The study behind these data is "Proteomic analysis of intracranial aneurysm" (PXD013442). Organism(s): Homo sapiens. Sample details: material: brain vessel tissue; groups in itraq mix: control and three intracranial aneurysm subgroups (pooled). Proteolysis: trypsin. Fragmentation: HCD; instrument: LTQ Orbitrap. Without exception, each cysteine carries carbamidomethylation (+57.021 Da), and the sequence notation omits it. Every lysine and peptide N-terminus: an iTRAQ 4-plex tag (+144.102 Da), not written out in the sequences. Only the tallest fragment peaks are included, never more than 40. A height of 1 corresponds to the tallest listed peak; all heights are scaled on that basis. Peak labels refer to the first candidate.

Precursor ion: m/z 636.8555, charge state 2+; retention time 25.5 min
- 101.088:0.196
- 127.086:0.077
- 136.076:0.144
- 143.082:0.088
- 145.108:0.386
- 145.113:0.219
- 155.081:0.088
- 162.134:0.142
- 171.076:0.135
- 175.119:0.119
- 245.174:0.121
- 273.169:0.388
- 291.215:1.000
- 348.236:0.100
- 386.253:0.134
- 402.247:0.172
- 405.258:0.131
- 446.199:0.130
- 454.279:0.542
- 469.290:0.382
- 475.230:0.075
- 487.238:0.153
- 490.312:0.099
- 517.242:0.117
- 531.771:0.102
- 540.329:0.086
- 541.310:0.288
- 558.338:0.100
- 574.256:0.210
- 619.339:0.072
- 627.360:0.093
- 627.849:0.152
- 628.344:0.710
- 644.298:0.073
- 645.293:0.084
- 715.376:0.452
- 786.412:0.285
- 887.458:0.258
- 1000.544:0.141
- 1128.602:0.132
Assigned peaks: 291.215: y1 +K | 454.279: y2 +Y | 541.310: y3 +S | 628.344: y4 +S | 715.376: y5 +S | 786.412: y6 +A | 887.458: y7 +T | 1000.544: y8 +I | 273.169: b1 +Q | 386.253: b2 +I | 558.338: b4 +TA | 469.290: b3-H2O | 540.329: b4-H2O | 627.360: b5-H2O | 245.174: a1 | 627.849: precursor-H2O^2 | 136.076: imm Y | 145.108: whole tag
Potential peptides:
- QITASSSYK (confidence 99%)
Molecular formula: C50[13C]6H93N13[15N]2O18; Calculated mass: 1271.6965 Da; Precursor error: -0.0 ppm; Share of listed intensity explained: 68%; Source protein: Lactadherin (MFGE8, Q08431); Protein positions: 245-253; Residues whose order the peaks leave open: none